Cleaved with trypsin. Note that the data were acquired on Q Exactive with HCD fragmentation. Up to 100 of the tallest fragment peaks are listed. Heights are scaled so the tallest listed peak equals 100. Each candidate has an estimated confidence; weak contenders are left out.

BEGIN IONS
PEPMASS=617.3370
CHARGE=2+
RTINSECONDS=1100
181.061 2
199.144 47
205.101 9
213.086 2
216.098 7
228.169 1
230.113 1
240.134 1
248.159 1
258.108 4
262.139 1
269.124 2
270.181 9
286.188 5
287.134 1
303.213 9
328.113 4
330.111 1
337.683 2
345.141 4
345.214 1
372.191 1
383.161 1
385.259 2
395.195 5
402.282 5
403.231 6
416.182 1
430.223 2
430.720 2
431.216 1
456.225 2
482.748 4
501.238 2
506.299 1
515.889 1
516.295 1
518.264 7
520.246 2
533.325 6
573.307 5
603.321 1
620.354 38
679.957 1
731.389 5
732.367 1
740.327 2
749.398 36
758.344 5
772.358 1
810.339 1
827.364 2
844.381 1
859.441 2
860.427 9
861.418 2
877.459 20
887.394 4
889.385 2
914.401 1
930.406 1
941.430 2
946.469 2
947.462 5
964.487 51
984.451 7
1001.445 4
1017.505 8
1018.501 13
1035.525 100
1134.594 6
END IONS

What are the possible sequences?
VVASQESMVKR - 0.99

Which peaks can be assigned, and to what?
b2 (199.14), internal SQ (216.10), internal VK (228.17), internal QE-CO (230.11), internal QE (258.11), internal ASQ-H2O (269.12), b3 (270.18), y2-NH3 (286.19), internal ASQ (287.13), y2 (303.21), internal SQE (345.14), y3-NH3 (385.26), y3 (402.28), y7-H2O^2+ (430.22), y7-NH3^2+ (430.72), y8^2+ (482.75), y4-NH3 (516.30), y9^2+ (518.26), y4 (533.33), y5 (620.35), y6-H2O (731.39), y6-NH3 (732.37), y6 (749.40), y7-H2O (859.44), y7-NH3 (860.43), y7 (877.46), y8-H2O (946.47), y8-NH3 (947.46), y8 (964.49), y9-H2O (1017.51), y9-NH3 (1018.50), y9 (1035.53), y10 (1134.59)
Probably co-isolated: FSSSSGYGGGSSR/2 at m/z 618.27, with y6 (520.25), y8 (740.33), y9 (827.36), y10 (914.40)